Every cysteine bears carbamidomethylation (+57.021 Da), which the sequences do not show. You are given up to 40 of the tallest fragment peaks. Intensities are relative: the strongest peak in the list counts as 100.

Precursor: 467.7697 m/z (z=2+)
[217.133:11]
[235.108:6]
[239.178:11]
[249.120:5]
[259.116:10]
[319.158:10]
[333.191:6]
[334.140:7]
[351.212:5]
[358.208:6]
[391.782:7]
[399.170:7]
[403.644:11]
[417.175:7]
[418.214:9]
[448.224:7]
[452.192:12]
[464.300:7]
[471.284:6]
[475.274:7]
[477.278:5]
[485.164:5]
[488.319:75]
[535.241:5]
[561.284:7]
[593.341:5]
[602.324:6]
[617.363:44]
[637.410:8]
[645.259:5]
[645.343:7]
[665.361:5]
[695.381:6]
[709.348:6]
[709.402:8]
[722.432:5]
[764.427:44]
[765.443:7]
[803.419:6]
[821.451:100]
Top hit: LGFELTVR
Estimated confidence: firm
Mods: none
Molecular formula: C43H71N11O12
Monoisotopic mass: 933.5284 Da
Matched intensity: 55%
Protein match: FAD/FMN-containing dehydrogenase (CCNA_03500, A0A0H3CD86)
Protein positions: 259-266
Species: Caulobacter vibrioides
Precursor neutral mass: 933.525 Da
Order not fixed by the main ion series: L5-R8
Annotation:
[217.133:11] (unassigned)
[235.108:6] (unassigned)
[239.178:11] (unassigned)
[249.120:5] (unassigned)
[259.116:10] (unassigned)
[319.158:10] (unassigned)
[333.191:6] (unassigned)
[334.140:7] (int(GFE))
[351.212:5] (unassigned)
[358.208:6] (y3-NH3)
[391.782:7] (unassigned)
[399.170:7] (unassigned)
[403.644:11] (unassigned)
[417.175:7] (unassigned)
[418.214:9] (unassigned)
[448.224:7] (unassigned)
[452.192:12] (unassigned)
[464.300:7] (unassigned)
[471.284:6] (y4-NH3)
[475.274:7] (unassigned)
[477.278:5] (unassigned)
[485.164:5] (unassigned)
[488.319:75] (y4)
[535.241:5] (unassigned)
[561.284:7] (unassigned)
[593.341:5] (unassigned)
[602.324:6] (unassigned)
[617.363:44] (y5)
[637.410:8] (unassigned)
[645.259:5] (unassigned)
[645.343:7] (unassigned)
[665.361:5] (unassigned)
[695.381:6] (unassigned)
[709.348:6] (unassigned)
[709.402:8] (unassigned)
[722.432:5] (unassigned)
[764.427:44] (y6)
[765.443:7] (unassigned)
[803.419:6] (unassigned)
[821.451:100] (y7)

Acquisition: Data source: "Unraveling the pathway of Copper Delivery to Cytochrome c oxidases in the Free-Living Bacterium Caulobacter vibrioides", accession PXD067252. The sample derives from Caulobacter vibrioides NA1000. Experimental condition: strain: NA1000; material: whole cells. Cleaved with trypsin. Spectrometer: timsTOF Pro.